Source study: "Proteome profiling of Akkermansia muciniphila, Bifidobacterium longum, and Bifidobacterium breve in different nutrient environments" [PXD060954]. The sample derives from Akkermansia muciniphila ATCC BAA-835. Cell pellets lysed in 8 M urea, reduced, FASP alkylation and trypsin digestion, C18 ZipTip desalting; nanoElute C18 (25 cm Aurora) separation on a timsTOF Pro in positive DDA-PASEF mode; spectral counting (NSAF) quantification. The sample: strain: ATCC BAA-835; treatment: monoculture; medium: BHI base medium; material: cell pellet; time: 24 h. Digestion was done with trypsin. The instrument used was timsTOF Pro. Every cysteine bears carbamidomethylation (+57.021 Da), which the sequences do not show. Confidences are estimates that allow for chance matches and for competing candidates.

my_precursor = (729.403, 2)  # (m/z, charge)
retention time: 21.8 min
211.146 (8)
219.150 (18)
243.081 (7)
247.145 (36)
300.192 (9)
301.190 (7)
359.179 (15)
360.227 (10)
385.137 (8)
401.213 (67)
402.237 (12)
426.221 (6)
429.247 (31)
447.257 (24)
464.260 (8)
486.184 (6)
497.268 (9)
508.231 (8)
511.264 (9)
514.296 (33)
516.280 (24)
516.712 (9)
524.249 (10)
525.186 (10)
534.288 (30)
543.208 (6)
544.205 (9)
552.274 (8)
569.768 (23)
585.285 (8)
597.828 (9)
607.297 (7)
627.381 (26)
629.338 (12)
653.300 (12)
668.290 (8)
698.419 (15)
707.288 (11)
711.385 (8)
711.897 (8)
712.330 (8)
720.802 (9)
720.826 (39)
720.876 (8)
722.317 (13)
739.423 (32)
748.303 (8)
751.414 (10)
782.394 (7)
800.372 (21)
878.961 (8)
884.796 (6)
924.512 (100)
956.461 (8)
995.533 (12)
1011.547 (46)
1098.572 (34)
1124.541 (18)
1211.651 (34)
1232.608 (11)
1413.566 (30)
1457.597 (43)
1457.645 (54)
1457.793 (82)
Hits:
* FVLSSPEALLPER (prob. 99%)
Calculated monoisotopic mass: 1456.7926 Da
Matched intensity: 53%
Cleavages seen: 8 of 12
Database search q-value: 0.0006
Protein match: Type III pantothenate kinase (coaX, B2UQS1)
Position in protein: 15-27
Protein's organism: Akkermansia muciniphila
Observed mass: 1456.791 Da
Order not fixed by the main ion series: F1-V2, P6-E7, P11-R13
Peaks accounted for:
y3	401.213
y4	514.296
y5	627.381
y6	698.419
y8	924.512
y9	1011.547
y10	1098.572
y11	1211.651
b2	247.145
b3	360.227
b4	447.257
b5	534.288
y4-NH3	497.268
y11-NH3²⁺	597.828
b4-H2O	429.247
b5-H2O	516.280
a2	219.150
precursor-NH3²⁺	720.876
precursor	1457.793
VLS internal	300.192